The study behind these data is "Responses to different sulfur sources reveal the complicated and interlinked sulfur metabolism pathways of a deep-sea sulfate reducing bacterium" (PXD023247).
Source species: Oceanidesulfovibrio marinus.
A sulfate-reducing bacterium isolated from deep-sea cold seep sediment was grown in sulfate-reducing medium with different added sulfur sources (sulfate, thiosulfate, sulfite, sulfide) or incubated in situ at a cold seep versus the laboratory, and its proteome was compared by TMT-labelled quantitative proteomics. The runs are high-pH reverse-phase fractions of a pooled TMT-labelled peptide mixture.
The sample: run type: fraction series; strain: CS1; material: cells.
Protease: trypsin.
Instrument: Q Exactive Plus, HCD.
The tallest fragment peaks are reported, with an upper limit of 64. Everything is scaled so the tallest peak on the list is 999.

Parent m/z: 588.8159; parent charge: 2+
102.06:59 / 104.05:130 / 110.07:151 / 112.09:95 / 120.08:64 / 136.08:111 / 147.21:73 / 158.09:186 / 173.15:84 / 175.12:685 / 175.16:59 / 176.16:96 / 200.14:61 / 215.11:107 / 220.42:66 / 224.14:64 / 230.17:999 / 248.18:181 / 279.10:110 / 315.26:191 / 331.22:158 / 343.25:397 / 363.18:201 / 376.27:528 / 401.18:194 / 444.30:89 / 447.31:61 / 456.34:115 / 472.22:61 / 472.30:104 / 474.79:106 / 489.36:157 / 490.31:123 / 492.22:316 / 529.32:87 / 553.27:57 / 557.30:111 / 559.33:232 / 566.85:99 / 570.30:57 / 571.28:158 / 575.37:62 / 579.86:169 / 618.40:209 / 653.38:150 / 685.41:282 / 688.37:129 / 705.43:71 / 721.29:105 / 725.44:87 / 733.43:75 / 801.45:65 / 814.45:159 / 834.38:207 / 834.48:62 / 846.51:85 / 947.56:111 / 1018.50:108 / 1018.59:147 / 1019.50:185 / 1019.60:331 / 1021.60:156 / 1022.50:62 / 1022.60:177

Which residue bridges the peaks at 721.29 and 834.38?
The interval measures 113.09 and matches leucine or isoleucine (L/I), residue mass 113.08.

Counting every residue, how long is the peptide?
9 residues.

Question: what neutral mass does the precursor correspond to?
1175.617 Da, found by subtracting 1.00728 from the m/z and multiplying the difference by 2.

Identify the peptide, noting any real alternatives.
{"[TMT6plex]-ILGGDEMGR": "near certain"}

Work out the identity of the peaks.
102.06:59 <imm. E> / 104.05:130 <imm. M> / 110.07:151 <none> / 112.09:95 <imm. R-NH3> / 120.08:64 <none> / 136.08:111 <none> / 147.21:73 <none> / 158.09:186 <y_1-NH3+> / 173.15:84 <none> / 175.12:685 <y_1+> / 175.16:59 <none> / 176.16:96 <none> / 200.14:61 <none> / 215.11:107 <y_2-NH3+> / 220.42:66 <none> / 224.14:64 <none> / 230.17:999 <tag ion> / 248.18:181 <none> / 279.10:110 <none> / 315.26:191 <a_1+> / 331.22:158 <none> / 343.25:397 <b_1+> / 363.18:201 <y_3+> / 376.27:528 <none> / 401.18:194 <none> / 444.30:89 <none> / 447.31:61 <none> / 456.34:115 <b_2+> / 472.22:61 <none> / 472.30:104 <none> / 474.79:106 <none> / 489.36:157 <none> / 490.31:123 <none> / 492.22:316 <y_4+> / 529.32:87 <none> / 553.27:57 <none> / 557.30:111 <none> / 559.33:232 <none> / 566.85:99 <none> / 570.30:57 <none> / 571.28:158 <none> / 575.37:62 <none> / 579.86:169 <none> / 618.40:209 <none> / 653.38:150 <none> / 685.41:282 <b_5+> / 688.37:129 <none> / 705.43:71 <none> / 721.29:105 <y_7+> / 725.44:87 <none> / 733.43:75 <none> / 801.45:65 <none> / 814.45:159 <b_6+> / 834.38:207 <y_8+> / 834.48:62 <none> / 846.51:85 <none> / 947.56:111 <none> / 1018.50:108 <none> / 1018.59:147 <none> / 1019.50:185 <none> / 1019.60:331 <none> / 1021.60:156 <none> / 1022.50:62 <none> / 1022.60:177 <none>